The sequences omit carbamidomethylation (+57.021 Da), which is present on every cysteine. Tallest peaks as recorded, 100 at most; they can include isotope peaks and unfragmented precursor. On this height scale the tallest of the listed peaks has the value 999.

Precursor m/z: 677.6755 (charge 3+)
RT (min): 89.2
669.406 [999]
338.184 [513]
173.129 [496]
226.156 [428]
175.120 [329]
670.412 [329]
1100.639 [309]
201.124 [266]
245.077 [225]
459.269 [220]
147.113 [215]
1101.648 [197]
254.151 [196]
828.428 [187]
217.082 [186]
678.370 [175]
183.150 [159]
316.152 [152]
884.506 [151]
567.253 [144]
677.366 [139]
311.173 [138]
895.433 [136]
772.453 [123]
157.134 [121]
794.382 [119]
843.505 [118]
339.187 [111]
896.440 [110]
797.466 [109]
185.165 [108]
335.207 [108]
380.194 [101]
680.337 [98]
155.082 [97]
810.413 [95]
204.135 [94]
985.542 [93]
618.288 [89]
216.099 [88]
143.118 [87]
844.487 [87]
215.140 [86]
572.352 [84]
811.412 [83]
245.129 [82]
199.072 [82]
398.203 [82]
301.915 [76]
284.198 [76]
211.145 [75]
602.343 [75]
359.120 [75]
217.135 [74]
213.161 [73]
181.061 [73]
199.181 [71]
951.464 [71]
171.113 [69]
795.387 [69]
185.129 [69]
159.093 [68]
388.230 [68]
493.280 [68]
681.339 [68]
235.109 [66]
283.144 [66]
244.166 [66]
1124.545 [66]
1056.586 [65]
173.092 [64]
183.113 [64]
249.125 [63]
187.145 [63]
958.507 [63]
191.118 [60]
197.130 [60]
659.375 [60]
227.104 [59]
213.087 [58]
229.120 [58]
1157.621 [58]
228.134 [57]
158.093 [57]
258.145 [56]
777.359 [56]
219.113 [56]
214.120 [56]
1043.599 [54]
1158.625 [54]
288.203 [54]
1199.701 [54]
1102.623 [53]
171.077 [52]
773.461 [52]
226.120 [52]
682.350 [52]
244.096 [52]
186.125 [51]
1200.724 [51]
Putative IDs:
1. DENPFASLTATSQPIAAAAR | 99%
Modified residues: none | Molecular formula: C87H139N25O31 | Theoretical neutral mass: 2030.0069 Da | Backbone bonds with an ion: 13 of 19 | Protein match: Ubiquitin conjugation factor E4 B (UBE4B, O95155) | Protein positions: 218-237 | Organism: Homo sapiens | Neutral mass: 2030.005 Da
Peak assignments:
158.093  y1-NH3
175.120  y1
214.120  internal AAA
217.082  a2
245.077  b2
335.207  y7^2
359.120  b3
388.230  y4
459.269  y5
493.280  y10^2
572.352  y6
669.406  y7
670.412  y7 M+1
797.466  y8
828.428  y17-NH3^2
884.506  y9
958.507  y19^2
985.542  y10
1056.586  y11
1157.621  y12
1158.625  y12 M+1

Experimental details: This one is from Homo sapiens. Proteins were proteolysed with trypsin. For these spectra the fragmentation method was HCD.